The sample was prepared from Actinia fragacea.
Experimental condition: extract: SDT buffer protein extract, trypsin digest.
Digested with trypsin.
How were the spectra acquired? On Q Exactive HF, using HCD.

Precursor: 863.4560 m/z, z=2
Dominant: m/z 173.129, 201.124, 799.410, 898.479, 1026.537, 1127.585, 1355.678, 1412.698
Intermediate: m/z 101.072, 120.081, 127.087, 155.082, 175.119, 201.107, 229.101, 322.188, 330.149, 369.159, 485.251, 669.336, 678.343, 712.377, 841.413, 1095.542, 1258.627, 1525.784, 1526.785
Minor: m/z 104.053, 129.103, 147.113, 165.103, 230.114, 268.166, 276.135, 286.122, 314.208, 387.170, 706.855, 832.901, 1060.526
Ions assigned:
y1+ +R 175.119
y2+ +F 322.188
y3+ +Y 485.251
y5+ +NI 712.377
y6+ +S 799.410
y7+ +V 898.479
y8+ +Q 1026.537
y9+ +T 1127.585
y10+ +M 1258.627
y11+ +P 1355.678
y11++ 678.343
y12+ +G 1412.698
y12++ 706.855
y13+ +L 1525.784
b2+ +TV 201.124
b3+ +L 314.208
y11-H2O++ 669.336
a2+ 173.129
internal GP-CO 127.087
internal GP 155.082
internal PM-CO 201.107
internal PM 229.101
internal TQ 230.114
internal LGP 268.166
internal GPM 286.122
internal PMT 330.149
internal GPMT 387.170
Imm-Q 101.072
Imm-M 104.053
Imm-F 120.081
y13+ iso1 1526.785
Leading candidate: TVLGPMTQVSNIYFR [secure, 99%]
PTMs: none; Monoisotopic mass: 1724.8920 Da; Precursor mass error: +3.2 ppm; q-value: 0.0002; Source protein: Basic proline-rich protein-like (LOC116304569, A0A6P8IVP7)